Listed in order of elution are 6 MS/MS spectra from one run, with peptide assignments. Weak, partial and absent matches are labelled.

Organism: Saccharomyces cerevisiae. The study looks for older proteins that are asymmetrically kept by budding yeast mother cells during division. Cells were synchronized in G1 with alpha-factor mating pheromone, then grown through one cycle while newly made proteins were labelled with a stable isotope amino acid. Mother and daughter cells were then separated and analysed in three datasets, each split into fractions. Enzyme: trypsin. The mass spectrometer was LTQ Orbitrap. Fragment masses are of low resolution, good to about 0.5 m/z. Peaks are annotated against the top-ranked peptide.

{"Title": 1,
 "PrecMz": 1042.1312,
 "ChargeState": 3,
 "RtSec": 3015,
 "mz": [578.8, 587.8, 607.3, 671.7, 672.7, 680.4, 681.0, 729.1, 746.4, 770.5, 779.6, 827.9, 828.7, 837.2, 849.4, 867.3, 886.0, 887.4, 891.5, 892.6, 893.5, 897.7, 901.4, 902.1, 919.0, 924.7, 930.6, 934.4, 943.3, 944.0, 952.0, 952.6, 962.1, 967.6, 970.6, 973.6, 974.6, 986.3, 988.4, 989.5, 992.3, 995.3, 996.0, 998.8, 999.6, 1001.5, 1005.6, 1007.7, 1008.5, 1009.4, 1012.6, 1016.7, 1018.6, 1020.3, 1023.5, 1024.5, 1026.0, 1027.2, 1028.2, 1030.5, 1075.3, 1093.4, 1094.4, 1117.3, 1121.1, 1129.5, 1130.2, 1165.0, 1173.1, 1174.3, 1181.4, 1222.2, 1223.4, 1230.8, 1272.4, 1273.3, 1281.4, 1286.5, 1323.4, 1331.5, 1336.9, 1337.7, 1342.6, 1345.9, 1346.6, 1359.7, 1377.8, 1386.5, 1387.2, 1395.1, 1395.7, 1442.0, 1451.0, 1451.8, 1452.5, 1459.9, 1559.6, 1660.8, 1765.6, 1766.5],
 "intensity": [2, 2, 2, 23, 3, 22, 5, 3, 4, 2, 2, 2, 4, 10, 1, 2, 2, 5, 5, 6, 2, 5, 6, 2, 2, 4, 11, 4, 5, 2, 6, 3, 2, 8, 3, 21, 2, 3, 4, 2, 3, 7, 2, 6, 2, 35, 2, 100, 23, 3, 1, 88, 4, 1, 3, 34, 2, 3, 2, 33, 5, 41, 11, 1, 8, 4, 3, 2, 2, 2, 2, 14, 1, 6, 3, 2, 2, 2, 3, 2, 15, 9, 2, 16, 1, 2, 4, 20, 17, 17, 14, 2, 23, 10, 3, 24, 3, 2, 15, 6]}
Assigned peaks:
b13(2+)	680.4
b6	746.4
b16(2+)	837.2
y8	867.3
b17(2+)	901.4
b26(3+)	930.6
b18(2+)	952.0
b27(3+)	973.6
b19(2+)	1016.7
y10-H2O	1075.3
y10	1093.4
y10 isotope	1094.4
b21(2+)	1129.5
b22(2+)	1173.1
y11 or b23-NH3(2+)	1222.2
y12	1323.4
b25-H2O(2+) or b25-NH3(2+)	1336.9
b25(2+)	1345.9
b26-H2O(2+) or b26-NH3(2+)	1386.5
b26(2+)	1395.1
b27-NH3(2+) or b27-H2O(2+)	1451.0
y13	1452.5
b27(2+)	1459.9
y16	1765.6
y16 isotope	1766.5
Candidates:
1) QQHRPVPATSAGEPTDETEPESDTEVETS	99%
Elemental formula: C127H198N36O56
Cleavages seen: 11 of 28
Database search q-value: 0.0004
Protein match: G1-specific transcriptional repressor WHI5 (WHI5, Q12416)
Residues whose order the peaks leave open: Q1-V6, P7-E13, P14-D16, P20-E21, D23-E25, T28-S29

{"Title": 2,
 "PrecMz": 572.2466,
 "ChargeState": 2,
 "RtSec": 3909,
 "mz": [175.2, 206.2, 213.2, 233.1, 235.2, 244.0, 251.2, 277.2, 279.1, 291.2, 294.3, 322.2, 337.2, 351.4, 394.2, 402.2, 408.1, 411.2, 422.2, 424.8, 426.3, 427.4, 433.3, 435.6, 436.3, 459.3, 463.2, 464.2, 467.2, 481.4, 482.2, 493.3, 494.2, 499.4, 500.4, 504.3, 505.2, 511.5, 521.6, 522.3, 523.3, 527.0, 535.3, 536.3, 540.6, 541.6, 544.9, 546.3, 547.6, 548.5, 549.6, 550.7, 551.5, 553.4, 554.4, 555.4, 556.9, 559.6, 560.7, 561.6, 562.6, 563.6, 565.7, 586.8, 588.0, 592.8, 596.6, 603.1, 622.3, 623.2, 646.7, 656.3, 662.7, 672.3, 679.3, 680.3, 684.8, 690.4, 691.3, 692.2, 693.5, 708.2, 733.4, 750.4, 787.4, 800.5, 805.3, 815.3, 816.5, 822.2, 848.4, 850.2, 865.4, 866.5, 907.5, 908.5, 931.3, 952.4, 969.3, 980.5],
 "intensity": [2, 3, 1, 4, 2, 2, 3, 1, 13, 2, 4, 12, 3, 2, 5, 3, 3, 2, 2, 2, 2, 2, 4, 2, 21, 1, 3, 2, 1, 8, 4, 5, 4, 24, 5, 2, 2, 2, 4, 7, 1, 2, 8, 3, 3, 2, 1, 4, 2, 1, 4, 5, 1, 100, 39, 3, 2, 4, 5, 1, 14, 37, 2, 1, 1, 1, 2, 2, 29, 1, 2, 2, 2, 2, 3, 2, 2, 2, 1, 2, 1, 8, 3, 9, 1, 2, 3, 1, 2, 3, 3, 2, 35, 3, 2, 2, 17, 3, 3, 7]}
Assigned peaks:
a2	251.2
b2	279.1
y2	322.2
b3	394.2
y6(2+)	433.3
y3	436.3
b4	522.3
b4 isotope	523.3
parent-H2O(2+)	563.6
y4	622.3
y4 isotope	623.2
y5-NH3	733.4
y5	750.4
b6-NH3	805.3
y6-NH3	848.4
y6	865.4
y6 isotope	866.5
b7-NH3	952.4
b7	969.3
y7	980.5
Candidates:
1) YDDQWNFR	99%
Elemental formula: C52H66N14O16
Cleavages seen: 7 of 7
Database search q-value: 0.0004
Protein match: 5-oxoprolinase (OXP1, P28273)
Residues whose order the peaks leave open: none

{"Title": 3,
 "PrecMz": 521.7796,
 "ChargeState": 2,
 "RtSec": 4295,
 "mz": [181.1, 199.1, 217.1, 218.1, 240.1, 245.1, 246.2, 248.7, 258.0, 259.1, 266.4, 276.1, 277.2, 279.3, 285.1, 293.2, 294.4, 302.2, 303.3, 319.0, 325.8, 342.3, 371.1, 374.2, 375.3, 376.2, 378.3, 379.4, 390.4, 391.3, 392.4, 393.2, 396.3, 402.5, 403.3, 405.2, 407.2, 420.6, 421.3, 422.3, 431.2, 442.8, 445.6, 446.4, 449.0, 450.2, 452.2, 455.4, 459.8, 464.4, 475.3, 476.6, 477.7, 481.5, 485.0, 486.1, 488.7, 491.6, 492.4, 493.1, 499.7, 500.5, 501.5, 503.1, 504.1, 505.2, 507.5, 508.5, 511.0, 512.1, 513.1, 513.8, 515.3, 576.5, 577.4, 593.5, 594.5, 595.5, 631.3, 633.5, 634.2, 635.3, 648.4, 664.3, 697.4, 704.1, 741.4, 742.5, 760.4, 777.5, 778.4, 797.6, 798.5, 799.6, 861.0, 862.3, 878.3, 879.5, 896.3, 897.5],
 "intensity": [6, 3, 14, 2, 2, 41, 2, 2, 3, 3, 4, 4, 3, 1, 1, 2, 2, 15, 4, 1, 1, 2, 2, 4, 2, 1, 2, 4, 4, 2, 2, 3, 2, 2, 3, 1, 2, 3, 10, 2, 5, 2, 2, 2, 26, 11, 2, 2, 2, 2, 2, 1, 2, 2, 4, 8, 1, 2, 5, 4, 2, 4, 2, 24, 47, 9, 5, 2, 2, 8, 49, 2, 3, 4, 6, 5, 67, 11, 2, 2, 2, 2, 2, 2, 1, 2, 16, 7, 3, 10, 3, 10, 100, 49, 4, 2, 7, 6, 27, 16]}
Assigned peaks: none made
Candidates: no reliable match

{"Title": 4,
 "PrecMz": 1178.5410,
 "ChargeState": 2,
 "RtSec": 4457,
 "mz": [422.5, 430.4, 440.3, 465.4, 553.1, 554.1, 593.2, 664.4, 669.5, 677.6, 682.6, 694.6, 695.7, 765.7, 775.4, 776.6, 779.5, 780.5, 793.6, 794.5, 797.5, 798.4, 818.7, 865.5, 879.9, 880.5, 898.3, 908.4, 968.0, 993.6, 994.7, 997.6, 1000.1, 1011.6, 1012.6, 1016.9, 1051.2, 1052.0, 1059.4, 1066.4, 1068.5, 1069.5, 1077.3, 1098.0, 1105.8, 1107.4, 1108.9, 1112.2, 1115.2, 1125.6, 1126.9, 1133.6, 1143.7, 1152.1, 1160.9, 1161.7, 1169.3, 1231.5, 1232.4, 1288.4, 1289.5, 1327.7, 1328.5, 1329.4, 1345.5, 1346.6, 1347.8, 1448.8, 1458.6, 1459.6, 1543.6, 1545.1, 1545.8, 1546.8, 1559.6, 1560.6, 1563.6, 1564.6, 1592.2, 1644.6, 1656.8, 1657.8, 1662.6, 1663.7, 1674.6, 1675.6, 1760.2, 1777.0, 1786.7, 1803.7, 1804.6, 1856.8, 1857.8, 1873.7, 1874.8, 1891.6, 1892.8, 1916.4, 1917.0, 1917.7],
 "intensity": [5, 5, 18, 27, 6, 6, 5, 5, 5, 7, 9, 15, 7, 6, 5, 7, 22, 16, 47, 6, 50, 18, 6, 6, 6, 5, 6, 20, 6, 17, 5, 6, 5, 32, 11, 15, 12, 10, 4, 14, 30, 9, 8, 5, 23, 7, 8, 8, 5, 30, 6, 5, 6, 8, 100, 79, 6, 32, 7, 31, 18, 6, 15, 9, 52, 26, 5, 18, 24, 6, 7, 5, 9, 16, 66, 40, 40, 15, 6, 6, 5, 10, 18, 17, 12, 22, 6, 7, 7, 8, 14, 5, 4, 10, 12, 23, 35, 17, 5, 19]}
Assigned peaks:
b4	440.3
y4	465.4
b6	682.6
y7-H2O	775.4
b7-H2O	779.5
y7	793.6
y7 isotope	794.5
b7	797.5
b7 isotope	798.4
b8-H2O	880.5
b8	898.3
y8	908.4
b9-H2O	993.6
b9	1011.6
b9 isotope	1012.6
y9	1068.5
y9 isotope	1069.5
b10-H2O	1107.4
b10	1125.6
y10	1231.5
y10 isotope	1232.4
b11	1288.4
b11 isotope	1289.5
y11-H2O	1327.7
y11-NH3	1328.5
y11-NH3 isotope	1329.4
y11	1345.5
y11 isotope	1346.6
b12	1448.8
y12	1458.6
y12 isotope	1459.6
b13-H2O	1545.8
b13-NH3	1546.8
y13	1559.6
y13 isotope	1560.6
b13	1563.6
b13 isotope	1564.6
b14-H2O	1644.6
y14-H2O	1656.8
b14	1662.6
b14 isotope	1663.7
y14	1674.6
y15-NH3	1786.7
y15	1803.7
b16-H2O	1873.7
b16	1891.6
Candidates:
1) KPVDIEDTINYC(+57.02)DVNDFNGK	99%
Elemental formula: C101H154N26O37S
Cleavages seen: 12 of 19
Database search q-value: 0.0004
Protein match: Endoplasmic oxidoreductin-1 (ERO1, Q03103)
Residues whose order the peaks leave open: K1-D4, N15-D16, F17-K20

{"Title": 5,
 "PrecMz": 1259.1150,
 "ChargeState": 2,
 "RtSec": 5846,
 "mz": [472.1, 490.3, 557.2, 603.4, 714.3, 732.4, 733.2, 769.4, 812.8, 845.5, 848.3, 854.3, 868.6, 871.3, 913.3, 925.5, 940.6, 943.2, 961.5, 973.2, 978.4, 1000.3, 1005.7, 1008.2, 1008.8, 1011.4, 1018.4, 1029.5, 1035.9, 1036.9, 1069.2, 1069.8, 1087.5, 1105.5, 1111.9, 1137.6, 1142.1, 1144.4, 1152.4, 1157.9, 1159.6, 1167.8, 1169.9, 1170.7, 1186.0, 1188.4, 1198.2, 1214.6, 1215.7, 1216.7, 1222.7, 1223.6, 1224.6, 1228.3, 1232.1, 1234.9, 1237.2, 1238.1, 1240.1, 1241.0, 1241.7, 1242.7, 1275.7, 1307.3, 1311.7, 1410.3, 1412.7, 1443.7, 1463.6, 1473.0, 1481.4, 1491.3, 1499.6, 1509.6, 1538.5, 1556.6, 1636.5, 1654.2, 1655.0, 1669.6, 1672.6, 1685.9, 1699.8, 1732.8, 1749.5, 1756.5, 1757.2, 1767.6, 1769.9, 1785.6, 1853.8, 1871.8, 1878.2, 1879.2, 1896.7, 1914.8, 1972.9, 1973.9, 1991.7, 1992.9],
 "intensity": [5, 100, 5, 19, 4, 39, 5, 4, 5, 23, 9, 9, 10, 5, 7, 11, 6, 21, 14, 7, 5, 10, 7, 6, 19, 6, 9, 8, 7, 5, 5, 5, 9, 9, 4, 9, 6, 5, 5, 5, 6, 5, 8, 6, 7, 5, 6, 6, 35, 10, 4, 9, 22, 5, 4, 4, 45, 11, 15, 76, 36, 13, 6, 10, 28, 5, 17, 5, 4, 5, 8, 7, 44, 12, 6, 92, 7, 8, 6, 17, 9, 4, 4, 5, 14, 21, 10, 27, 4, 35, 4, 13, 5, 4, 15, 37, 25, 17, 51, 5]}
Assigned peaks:
y4	490.3
y5	603.4
y6-H2O	714.3
y6	732.4
y7	845.5
b9	848.3
b10-H2O	943.2
b10	961.5
b11-H2O	1000.3
y8	1008.8
b11	1018.4
b12-H2O	1087.5
b12	1105.5
y9	1137.6
b13-H2O	1188.4
y23(2+)	1223.6
y10	1224.6
b14-H2O	1275.7
y11	1311.7
y12	1412.7
y13	1499.6
b16	1509.6
y14	1556.6
y15	1669.6
b17	1672.6
b18-H2O	1767.6
b18	1785.6
y17-H2O	1853.8
y17	1871.8
b19-H2O	1896.7
b19	1914.8
y18	1972.9
y18 isotope	1973.9
Candidates:
1) ASATDVTDSLGSTSSEYIEIPFVK	99%
Elemental formula: C110H173N25O42
Cleavages seen: 15 of 23
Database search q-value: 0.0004
Protein match: Choline kinase (CKI1, P20485)
Residues whose order the peaks leave open: S2-V6, D8-S9, P21-K24

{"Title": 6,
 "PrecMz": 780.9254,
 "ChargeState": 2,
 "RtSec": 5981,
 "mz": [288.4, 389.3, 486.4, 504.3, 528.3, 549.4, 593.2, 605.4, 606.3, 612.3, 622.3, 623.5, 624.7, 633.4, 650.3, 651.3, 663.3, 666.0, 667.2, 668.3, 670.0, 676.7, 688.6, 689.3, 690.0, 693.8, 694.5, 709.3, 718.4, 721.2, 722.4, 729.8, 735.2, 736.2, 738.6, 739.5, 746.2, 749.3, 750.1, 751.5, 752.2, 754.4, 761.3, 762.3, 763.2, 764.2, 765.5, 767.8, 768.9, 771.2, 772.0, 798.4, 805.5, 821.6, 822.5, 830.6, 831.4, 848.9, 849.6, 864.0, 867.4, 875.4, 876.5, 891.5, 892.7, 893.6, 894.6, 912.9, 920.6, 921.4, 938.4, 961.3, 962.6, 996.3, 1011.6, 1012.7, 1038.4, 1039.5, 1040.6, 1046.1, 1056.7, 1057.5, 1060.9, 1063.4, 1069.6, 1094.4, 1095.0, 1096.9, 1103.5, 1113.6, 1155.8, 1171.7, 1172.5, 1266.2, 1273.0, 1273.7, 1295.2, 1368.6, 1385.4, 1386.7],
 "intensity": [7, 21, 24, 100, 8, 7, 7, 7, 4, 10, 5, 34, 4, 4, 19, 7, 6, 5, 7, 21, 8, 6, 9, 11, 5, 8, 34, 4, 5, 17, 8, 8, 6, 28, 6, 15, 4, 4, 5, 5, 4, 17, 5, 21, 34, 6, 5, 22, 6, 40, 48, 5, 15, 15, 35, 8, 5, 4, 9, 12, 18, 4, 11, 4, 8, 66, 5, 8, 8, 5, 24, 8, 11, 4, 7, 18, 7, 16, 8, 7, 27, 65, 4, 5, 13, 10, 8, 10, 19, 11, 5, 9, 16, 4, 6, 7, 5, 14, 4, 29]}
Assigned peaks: none made
Candidates: unknown